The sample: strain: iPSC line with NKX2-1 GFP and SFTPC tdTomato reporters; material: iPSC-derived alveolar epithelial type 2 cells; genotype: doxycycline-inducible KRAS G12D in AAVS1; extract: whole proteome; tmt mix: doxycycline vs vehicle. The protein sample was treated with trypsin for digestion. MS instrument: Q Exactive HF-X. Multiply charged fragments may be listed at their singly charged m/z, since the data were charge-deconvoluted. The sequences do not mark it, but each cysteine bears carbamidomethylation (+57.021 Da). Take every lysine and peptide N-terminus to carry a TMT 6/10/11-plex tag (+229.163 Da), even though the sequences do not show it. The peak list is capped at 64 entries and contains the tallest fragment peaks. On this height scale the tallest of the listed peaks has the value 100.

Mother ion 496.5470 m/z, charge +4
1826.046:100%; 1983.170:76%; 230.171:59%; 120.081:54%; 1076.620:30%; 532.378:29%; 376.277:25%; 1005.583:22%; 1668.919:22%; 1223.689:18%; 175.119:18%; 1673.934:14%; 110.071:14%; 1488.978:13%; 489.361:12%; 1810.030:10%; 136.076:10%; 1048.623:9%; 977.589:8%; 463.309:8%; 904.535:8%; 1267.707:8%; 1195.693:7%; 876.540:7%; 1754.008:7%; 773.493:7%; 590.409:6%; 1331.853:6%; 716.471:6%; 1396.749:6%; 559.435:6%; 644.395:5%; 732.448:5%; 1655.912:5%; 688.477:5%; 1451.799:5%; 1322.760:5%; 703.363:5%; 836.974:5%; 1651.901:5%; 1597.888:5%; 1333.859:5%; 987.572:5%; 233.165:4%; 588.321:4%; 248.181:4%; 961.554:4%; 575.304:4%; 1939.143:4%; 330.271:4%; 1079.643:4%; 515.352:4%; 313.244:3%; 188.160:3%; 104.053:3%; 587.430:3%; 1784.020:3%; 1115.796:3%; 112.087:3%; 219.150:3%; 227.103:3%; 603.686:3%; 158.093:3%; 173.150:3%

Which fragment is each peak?
| m/z | ion |
|---|---|
| 175.119 | y1 +R |
| 532.378 | y2 +K |
| 1079.643 | y7 |
| 1267.707 | y9 +GM |
| 1396.749 | y10 +E |
| 587.430 | b1 +K |
| 716.471 | b2 +E |
| 773.493 | b3 +G |
| 904.535 | b4 +M |
| 1005.583 | b5 +T |
| 1076.620 | b6 +A |
| 1223.689 | b7 +F |
| 1322.760 | b8 +V |
| 1451.799 | b9 +E |
| 603.686 | b10 3+ +K |
| 158.093 | y1-NH3 |
| 515.352 | y2-NH3 |
| 644.395 | y3-NH3 |
| 987.572 | b5-H2O |
| 559.435 | a1 |
| 688.477 | a2 |
| 876.540 | a4 |
| 977.589 | a5 |
| 1048.623 | a6 |
| 1195.693 | a7 |
| 1983.170 | precursor |
| 104.053 | immonium M |
| 112.087 | immonium R-NH3 |
| 120.081 | immonium F |
| 230.171 | tag ion |

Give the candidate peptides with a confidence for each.
KEGMTAFVEKR
ID confidence: very strong, 99%

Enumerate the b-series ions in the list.
b1, b2, b3, b4, b5, b6, b7, b8, b9 and b10.

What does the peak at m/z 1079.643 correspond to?
Ion y7 is the peak at m/z 1079.643: the last 7 residues (TAFVEKR), charge 1+.